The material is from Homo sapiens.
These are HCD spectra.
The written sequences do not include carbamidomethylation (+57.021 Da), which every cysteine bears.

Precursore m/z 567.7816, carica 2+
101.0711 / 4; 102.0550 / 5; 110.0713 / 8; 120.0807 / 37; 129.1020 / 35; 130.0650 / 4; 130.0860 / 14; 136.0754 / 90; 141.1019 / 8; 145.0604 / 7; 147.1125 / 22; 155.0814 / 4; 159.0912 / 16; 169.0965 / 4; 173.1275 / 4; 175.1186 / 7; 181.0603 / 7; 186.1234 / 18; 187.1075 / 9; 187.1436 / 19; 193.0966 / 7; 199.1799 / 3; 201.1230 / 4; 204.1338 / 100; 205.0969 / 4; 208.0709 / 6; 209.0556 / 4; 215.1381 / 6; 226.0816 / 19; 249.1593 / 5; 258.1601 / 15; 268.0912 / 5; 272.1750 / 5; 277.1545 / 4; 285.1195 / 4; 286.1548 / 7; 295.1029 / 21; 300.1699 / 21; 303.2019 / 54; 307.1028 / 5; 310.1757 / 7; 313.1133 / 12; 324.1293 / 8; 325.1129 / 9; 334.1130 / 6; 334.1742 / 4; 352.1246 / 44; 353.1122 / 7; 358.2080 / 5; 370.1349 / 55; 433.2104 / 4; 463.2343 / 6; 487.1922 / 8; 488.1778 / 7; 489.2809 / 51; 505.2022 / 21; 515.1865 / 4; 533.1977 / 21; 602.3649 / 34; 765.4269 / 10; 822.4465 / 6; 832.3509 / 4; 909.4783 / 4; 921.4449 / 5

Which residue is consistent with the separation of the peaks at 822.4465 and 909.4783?
The spacing comes out at 87.0318. That corresponds to serine (S), residue mass 87.0320.

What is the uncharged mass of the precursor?
Result 1133.549 Da; calc: (m/z − 1.00728) × 2.

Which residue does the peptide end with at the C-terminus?
Lysine, symbol K.

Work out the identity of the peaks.
  147.1125 y1
  204.1338 y2
  303.2019 y3
  489.2809 y4
  602.3649 y5
  765.4269 y6
  822.4465 y7
  909.4783 y8
  226.0816 b2
  313.1133 b3
  370.1349 b4
  533.1977 b5
  129.1020 y1-H2O
  130.0860 y1-NH3
  186.1234 y2-H2O
  187.1075 y2-NH3
  208.0709 b2-H2O
  209.0556 b2-NH3
  295.1029 b3-H2O
  352.1246 b4-H2O
  353.1122 b4-NH3
  515.1865 b5-H2O
  285.1195 a3
  505.2022 a5
  145.0604 internal SG
  249.1593 internal YI-CO
  258.1601 internal WV-CO
  272.1750 internal IW-CO
  277.1545 internal YI
  286.1548 internal WV
  300.1699 internal IW
  334.1742 internal GYI
  463.2343 internal YIW
  101.0711 Q immonium
  136.0754 Y immonium
  159.0912 W immonium

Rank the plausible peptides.
[-17.0265]-QNSGYIWVGK
Estimated confidence: 99%

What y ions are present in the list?
y1, y2, y3, y4, y5, y6, y7 and y8.

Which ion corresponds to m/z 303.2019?
Peak at m/z 303.2019, assigned y3: the last 3 residues (VGK), charge 1+.

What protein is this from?
Scinderin (SCIN, Q9Y6U3), residues 547 to 556.

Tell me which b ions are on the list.
b2, b3, b4 and b5.